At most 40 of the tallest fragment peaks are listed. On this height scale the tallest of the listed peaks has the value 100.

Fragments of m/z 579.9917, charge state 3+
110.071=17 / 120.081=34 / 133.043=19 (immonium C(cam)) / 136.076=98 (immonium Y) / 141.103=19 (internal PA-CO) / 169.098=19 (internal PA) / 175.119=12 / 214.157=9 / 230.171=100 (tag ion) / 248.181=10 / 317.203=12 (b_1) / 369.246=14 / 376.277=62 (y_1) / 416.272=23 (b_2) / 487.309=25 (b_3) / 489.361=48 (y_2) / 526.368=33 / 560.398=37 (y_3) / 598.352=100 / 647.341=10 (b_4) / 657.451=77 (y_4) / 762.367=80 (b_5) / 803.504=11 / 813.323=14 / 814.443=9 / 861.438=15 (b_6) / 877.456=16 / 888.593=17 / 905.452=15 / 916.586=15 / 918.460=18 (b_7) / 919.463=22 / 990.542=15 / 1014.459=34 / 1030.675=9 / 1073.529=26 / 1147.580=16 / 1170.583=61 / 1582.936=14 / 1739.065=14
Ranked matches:
* [+229.1629]-SVAC[+57.0215]DVGYPALK[+229.1629]: 99%
Mods: a TMT 6/10/11-plex tag on the N-terminus, carbamidomethylation on C4 and a TMT 6/10/11-plex tag on K12; Elemental formula: C72[13C]8H130N16[15N]2O22S; Monoisotopic mass: 1736.9537 Da; Mass error: -0.2 ppm; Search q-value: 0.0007; Precursor neutral mass: 1736.953 Da; Residues the ladder does not order: none

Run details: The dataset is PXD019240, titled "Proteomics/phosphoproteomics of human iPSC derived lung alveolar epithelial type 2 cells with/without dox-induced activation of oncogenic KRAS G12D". The sample was sourced from Homo sapiens. The sample: strain: iPSC line with NKX2-1 GFP and SFTPC tdTomato reporters; material: iPSC-derived alveolar epithelial type 2 cells; genotype: doxycycline-inducible KRAS G12D in AAVS1; extract: whole proteome; tmt mix: doxycycline vs vehicle. The digestion used trypsin. Spectrometer: Q Exactive HF-X. Fragments with a clear isotope pattern were recalculated as singly charged ions.